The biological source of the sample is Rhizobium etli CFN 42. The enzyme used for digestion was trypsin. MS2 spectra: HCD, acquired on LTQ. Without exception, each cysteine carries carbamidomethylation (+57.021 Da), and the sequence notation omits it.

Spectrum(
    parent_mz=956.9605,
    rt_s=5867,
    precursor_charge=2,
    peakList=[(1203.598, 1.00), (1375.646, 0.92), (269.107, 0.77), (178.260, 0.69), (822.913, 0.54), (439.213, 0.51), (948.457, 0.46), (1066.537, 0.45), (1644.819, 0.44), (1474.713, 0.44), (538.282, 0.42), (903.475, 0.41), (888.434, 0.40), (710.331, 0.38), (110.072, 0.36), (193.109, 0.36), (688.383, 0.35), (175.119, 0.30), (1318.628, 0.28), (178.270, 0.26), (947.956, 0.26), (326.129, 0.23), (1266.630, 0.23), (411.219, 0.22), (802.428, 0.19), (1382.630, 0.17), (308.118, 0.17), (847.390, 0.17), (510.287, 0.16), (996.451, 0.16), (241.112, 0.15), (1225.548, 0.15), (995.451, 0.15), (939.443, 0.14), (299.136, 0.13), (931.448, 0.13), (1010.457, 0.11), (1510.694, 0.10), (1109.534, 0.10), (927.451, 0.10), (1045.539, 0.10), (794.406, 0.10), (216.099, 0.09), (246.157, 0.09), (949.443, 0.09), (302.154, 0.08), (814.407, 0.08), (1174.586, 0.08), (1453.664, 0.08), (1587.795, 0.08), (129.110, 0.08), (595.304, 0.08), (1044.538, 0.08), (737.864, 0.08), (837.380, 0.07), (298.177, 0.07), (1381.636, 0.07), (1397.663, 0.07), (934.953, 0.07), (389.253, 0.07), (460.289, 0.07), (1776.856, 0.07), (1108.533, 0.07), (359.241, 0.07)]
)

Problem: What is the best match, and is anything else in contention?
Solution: HMGLVGDHYTNPMTLAR
Match confidence: 0.99

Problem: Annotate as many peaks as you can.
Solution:
- Imm-H, 110.072
- y1, 175.119
- TN internal, 216.099
- a2, 241.112
- y2, 246.157
- b2, 269.107
- MGL internal, 302.154
- b3-H2O, 308.118
- b3, 326.129
- y3, 359.241
- a4, 411.219
- b4, 439.213
- y4, 460.289
- a5, 510.287
- b5, 538.282
- b6, 595.304
- y6, 688.383
- b7, 710.331
- y13(2+), 737.864
- y14(2+), 794.406
- y7, 802.428
- y15-NH3(2+), 814.407
- y15(2+), 822.913
- b8, 847.390
- y16(2+), 888.434
- y8, 903.475
- p-H2O(2+), 947.956
- p-NH3(2+), 948.457
- b9, 1010.457
- y9, 1066.537
- y10, 1203.598
- b11, 1225.548
- y11, 1318.628
- y12, 1375.646
- y13, 1474.713
- y14, 1587.795
- y15, 1644.819

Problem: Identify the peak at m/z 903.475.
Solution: m/z 903.475 is assigned as y8, that is, the last 8 residues (TNPMTLAR), charge 1+.

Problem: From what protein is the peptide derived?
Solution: Amidophosphoribosyltransferase (purF, P77935), residues 67 to 83.

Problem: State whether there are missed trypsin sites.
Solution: No missed cleavages.